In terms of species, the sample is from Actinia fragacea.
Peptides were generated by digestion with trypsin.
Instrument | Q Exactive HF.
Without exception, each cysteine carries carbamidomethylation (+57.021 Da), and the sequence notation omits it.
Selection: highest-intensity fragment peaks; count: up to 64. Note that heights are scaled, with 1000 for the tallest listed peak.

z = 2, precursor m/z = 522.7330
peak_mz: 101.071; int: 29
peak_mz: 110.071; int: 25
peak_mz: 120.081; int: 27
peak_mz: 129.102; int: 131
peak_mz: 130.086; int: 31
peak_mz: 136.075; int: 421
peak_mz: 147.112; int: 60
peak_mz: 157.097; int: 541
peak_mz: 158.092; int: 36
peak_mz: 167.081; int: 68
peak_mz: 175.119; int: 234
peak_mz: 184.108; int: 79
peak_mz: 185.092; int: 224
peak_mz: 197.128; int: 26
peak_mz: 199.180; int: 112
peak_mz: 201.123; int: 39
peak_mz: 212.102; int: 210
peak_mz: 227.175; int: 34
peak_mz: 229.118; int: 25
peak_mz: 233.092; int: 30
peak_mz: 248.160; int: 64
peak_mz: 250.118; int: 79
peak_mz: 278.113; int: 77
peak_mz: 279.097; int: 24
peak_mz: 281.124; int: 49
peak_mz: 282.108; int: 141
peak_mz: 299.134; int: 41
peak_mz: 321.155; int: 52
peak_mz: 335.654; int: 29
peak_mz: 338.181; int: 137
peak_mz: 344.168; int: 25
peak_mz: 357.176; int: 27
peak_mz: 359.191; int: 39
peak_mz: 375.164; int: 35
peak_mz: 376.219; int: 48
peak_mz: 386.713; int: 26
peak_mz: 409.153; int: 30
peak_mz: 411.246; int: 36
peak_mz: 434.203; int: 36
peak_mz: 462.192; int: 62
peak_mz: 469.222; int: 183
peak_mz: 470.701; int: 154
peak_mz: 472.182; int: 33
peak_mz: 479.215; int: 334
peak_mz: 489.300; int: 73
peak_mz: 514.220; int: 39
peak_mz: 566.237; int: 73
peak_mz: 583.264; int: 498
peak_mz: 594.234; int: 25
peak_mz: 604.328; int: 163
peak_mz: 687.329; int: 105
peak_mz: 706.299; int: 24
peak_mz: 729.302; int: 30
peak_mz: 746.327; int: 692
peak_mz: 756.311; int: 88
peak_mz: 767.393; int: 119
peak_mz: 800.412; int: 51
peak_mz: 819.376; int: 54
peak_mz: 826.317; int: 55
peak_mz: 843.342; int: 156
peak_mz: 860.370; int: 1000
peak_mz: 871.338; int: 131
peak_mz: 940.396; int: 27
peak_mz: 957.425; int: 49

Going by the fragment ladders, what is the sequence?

The neutral mass is 1043.451 Da for the 2+ precursor at m/z 522.7330.

y ladder, read from the C-terminal end, beginning with water plus a proton (19.018):
y1 175.119: +156.101 = R
y2 338.181: +163.062 = Y
y3 469.222: +131.041 = M
y4 583.264: +114.042 = N
y5 746.327: +163.063 = Y
y6 860.370: +114.043 = N
y7 957.425: +97.055 = P
MH+ exceeds the last y ion by 87.03, corresponding to S

The b series is read from the N-terminus and starts from a proton (1.007):
b2 185.092: +184.085 = a gap consistent with P + S
b3 299.134: +114.042 = N

Sequence matched: SPNYNMYR (theoretical mass 1043.449 Da).

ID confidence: very strong
Matched peaks: imm(Y) (136.075), a2 (157.097), y1-NH3 (158.092), b2-H2O (167.081), y1 (175.119), internal PN-CO (184.108), b2 (185.092), internal PN (212.102), internal NY-CO (250.118), internal NY (278.113), b3-H2O (281.124), b3-NH3 (282.108), b3 (299.134), y2-NH3 (321.155), y2 (338.181), internal PNY (375.164), internal YNM (409.153), y3 (469.222), y7-NH3++ (470.701), y7++ (479.215), p-NH3++ (514.220), y4-NH3 (566.237), y4 (583.264), y5-NH3 (729.302), y5 (746.327), y6-NH3 (843.342), y6 (860.370), y7-NH3 (940.396), y7 (957.425)
Probable co-eluting peptide: KKAEDDLYDLQTK/3 at m/z 522.94, with y1 (147.112), y2 (248.160), y3 (376.219), y4 (489.300), y5 (604.328), b6 (687.329), y6 (767.393), b7 (800.412)